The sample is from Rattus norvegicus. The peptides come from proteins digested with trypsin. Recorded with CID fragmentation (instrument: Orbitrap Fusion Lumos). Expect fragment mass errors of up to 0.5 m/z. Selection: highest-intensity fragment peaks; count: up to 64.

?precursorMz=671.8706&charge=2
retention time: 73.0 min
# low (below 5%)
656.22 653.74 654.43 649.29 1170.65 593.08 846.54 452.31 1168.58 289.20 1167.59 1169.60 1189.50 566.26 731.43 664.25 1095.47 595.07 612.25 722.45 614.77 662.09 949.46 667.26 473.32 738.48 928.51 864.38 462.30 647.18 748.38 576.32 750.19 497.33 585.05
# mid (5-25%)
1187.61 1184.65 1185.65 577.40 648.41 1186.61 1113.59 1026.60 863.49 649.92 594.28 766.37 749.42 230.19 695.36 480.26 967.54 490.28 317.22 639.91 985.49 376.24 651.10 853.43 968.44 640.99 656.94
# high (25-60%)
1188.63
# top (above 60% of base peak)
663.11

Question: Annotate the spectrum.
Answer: {"a1": 289.20, "b1": 317.22, "y1": 376.24, "a2": 452.31, "b2-H2O": 462.30, "b2": 480.26, "y2": 490.28, "a3": 566.26, "b3-H2O": 576.32, "y3": 577.40, "b3": 594.28, "y4": 648.41, "y4 M+1": 649.29, "p-H2O++": 663.11, "b4": 695.36, "y5-H2O": 731.43, "b5-H2O": 748.38, "y5": 749.42, "b5": 766.37, "y6-NH3": 846.54, "b6": 853.43, "y6": 863.49, "y6 M+1": 864.38, "b7-H2O": 949.46, "b7": 967.54, "b7 M+1": 968.44, "y7": 1026.60}

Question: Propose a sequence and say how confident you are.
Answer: (tmt)-SYNTASNK(tmt), 0.99

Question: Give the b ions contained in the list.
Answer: b1, b2, b3, b4, b5, b6 and b7.